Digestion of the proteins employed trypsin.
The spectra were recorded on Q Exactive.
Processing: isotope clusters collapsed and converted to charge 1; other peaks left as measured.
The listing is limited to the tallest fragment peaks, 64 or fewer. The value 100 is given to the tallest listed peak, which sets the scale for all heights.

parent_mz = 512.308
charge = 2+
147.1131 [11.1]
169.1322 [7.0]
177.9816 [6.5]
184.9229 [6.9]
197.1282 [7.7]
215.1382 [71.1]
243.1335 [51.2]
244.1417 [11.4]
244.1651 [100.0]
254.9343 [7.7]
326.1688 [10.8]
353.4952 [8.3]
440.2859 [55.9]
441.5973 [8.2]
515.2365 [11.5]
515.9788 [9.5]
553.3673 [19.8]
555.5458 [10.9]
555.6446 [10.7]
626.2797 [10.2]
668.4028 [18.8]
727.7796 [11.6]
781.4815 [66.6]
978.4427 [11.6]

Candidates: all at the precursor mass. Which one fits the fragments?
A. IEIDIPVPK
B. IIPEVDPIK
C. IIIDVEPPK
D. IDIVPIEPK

Final answer: A, IEIDIPVPK. Matches among the b and y ions: 7 for A, 1 for B, 2 for C and 2 for D.

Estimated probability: 99%
Labelled peaks: 244.17: y2 | 215.14: a2 | 781.48: y7 | 440.29: y4 | 243.13: b2 | 553.37: y5 | 668.40: y6 | 147.11: y1 | 326.17: int DIP | 197.13: int PV | 169.13: int PV-CO